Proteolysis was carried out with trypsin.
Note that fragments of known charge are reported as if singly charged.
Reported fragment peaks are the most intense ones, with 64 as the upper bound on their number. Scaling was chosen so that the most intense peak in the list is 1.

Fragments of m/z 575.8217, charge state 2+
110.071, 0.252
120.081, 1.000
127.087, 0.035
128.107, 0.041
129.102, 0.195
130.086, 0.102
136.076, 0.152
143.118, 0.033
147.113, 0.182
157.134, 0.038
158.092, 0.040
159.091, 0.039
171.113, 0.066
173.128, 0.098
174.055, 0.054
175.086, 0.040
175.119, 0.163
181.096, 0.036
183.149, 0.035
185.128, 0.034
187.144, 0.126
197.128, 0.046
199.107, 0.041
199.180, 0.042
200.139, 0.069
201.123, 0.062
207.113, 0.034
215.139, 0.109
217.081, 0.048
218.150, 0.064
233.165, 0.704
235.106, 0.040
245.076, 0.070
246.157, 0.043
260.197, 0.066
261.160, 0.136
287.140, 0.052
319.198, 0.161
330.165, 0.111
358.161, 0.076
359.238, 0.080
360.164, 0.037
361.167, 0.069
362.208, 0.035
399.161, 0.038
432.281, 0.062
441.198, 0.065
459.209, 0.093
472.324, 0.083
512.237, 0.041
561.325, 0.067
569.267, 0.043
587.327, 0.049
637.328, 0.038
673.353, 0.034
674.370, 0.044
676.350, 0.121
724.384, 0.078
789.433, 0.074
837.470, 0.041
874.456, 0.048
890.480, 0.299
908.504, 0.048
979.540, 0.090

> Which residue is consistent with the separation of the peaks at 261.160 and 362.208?
The peaks are 101.048 apart, matching threonine (T) with residue mass 101.048.

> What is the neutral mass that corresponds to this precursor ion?
Subtract 1.00728 from the m/z and multiply the result by 2: 1149.629 Da.

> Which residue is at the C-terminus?
Lysine, i.e. K.

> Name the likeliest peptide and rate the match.
FITLDELTAK (99%)

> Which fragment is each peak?
immonium F 120.081
y1-18 129.102
y1-17 130.086
y1 147.113
internal IT-28 187.144
internal IT-18 197.128
y2-18 200.139
y2-17 201.123
internal IT 215.139
internal DE-28 217.081
y2 218.150
a2 233.165
internal DE 245.076
b2 261.160
y3 319.198
y6-17^2+ 330.165
internal LDE 358.161
b3 362.208
y4 432.281
internal TLDE 459.209
y5 561.325
y6 676.350
y7 789.433
y8 890.480

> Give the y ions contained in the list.
y1, y2, y3, y4, y5, y6, y7 and y8.